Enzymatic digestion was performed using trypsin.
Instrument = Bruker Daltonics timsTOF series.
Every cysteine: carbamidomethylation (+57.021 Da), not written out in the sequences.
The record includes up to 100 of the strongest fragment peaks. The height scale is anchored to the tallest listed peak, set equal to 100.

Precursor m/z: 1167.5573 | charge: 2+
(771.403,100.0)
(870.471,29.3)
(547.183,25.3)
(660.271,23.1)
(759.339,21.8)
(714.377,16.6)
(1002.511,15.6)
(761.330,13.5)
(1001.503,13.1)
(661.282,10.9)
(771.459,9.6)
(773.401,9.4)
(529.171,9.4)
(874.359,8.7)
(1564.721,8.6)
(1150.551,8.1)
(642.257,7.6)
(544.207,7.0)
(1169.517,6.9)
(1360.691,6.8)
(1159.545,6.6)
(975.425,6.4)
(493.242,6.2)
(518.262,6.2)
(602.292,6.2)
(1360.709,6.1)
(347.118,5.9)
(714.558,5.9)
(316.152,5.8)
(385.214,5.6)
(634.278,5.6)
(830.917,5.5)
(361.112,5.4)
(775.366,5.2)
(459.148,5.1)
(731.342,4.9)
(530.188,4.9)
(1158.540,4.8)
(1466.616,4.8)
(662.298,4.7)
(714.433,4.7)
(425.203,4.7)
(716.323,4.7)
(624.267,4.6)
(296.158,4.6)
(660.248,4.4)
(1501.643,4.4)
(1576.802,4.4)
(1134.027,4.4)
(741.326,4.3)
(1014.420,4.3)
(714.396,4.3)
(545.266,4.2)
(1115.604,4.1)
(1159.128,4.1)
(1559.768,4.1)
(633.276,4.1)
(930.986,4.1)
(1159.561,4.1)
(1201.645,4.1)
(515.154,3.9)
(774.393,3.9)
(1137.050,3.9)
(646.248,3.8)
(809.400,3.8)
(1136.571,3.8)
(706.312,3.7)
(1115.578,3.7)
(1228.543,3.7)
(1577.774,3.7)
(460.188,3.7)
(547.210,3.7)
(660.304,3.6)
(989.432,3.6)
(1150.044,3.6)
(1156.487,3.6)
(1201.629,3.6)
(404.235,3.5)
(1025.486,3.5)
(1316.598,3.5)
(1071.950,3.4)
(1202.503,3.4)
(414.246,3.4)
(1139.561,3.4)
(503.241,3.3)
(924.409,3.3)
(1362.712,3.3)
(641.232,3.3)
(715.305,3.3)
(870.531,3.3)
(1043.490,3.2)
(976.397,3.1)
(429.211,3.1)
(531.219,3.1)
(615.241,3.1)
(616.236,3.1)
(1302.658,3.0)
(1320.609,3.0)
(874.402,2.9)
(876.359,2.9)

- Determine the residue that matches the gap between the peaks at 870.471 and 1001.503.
  They sit 131.032 apart, and that matches methionine (M) (residue mass 131.040).

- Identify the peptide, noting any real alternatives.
  EGCEAIVDTGTSLMVGPVDEVR - confident

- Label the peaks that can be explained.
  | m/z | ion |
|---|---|
| 316.152 | internal-VDT |
| 385.214 | y3-H2O |
| 518.262 | y4 |
| 529.171 | b5-H2O |
| 547.183 | b5 |
| 642.257 | b6-H2O |
| 660.271 | b6 |
| 714.377 | y6 |
| 731.342 | a7 |
| 741.326 | b7-H2O |
| 759.339 | b7 |
| 771.403 | y7 |
| 870.471 | y8 |
| 874.359 | b8 |
| 975.425 | b9 |
| 1001.503 | y9 |
| 1002.511 | y9 isotope |
| 1014.420 | b10-H2O |
| 1158.540 | precursor-H2O++ |
| 1201.629 | y11 |
| 1202.503 | b12-H2O |
| 1302.658 | y12 |

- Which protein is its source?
  Cathepsin D (CTSD, P07339, Homo sapiens), residues 288 to 309.

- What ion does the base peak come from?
  The signal at m/z 771.403 corresponds to y7, namely the last 7 residues (GPVDEVR), charge 1+.